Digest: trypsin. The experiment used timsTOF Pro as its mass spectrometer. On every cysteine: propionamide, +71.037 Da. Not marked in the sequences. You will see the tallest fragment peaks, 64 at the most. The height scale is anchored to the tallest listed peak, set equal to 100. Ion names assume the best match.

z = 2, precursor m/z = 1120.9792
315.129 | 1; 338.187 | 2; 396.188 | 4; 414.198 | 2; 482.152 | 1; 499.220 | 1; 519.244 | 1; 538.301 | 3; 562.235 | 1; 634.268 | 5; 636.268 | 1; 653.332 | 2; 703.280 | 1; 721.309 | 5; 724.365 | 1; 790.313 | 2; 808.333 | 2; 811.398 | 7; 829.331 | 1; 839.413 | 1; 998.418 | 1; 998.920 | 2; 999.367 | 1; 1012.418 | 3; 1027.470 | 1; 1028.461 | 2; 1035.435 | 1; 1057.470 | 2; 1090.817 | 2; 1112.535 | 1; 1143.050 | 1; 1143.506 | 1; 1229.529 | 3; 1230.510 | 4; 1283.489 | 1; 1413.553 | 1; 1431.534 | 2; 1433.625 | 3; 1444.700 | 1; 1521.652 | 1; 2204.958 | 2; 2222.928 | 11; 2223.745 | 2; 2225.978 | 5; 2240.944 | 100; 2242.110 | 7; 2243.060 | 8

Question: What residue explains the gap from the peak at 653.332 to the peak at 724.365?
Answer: Difference 71.033, in line with alanine (A) (residue mass 71.037).

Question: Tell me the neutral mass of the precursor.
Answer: 2239.944 Da, calculated as (m/z − 1.00728) × 2.

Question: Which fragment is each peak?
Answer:
y(2) +YR	338.187
y(4) +SL	538.301
y(5) +D	653.332
y(6) +A	724.365
y(7) +S	811.398
y(9) +SE	1027.470
y(11) +SD	1229.529
y(13) +GF	1433.625
y(19) 2+	998.418
b(6)	519.244
b(7) +D	634.268
b(8) +S	721.309
b(9) +S	808.333
b(11) +GF	1012.418
b(4)-H2O	315.129
b(5)-H2O	414.198
b(8)-H2O	703.280
b(9)-H2O	790.313
b(14)-H2O	1283.489
precursor	2240.944
y(19) 2+ isotope	998.920

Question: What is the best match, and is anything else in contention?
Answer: SSASVSDSSGFSDSESADSLYR (prob. 99%)

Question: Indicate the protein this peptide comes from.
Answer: Regulator of cell cycle RGCC (RGCC, Q9H4X1), residues 64 to 85.

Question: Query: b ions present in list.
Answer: b6, b7, b8, b9 and b11.

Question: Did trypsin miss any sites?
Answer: No.

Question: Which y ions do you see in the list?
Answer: y2, y4, y5, y6, y7, y9, y11, y13 and y19.